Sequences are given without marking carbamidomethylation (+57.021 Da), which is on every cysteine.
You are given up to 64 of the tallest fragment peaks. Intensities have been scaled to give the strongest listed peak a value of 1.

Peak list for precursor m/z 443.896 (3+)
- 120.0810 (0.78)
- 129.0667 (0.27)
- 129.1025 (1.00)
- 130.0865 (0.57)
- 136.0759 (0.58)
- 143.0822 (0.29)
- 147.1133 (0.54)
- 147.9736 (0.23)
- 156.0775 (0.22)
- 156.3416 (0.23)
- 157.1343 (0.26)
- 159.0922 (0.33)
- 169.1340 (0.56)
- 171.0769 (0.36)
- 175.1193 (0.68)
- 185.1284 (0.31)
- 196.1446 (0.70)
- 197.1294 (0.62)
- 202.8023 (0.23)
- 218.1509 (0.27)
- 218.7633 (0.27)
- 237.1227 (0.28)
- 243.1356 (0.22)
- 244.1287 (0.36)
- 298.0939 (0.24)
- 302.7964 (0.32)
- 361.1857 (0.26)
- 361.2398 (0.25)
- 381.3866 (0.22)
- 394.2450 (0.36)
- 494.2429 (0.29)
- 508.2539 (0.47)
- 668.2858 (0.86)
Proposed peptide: QILGIHCFGER
Probability: 0.90
Other contenders: none in contention
Modifications: only the fixed ones | Theoretical neutral mass: 1328.6659 Da | Matched intensity: 25% | Cleavages seen: 4 of 10 | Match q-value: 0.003 | Organism: Proteus mirabilis | Observed mass: 1328.666 Da | Stretches of unproven order: Q1-H6, G9-E10
Assignments:
668.29	y5
120.08	imm(F)
175.12	y1
508.25	y4
394.25	b4-18
361.19	y3

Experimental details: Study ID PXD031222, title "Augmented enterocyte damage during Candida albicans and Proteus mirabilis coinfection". Species listed for the study: Candida albicans and Proteus mirabilis HI4320. Proteolysis: trypsin. Note that the instrument was Q Exactive HF.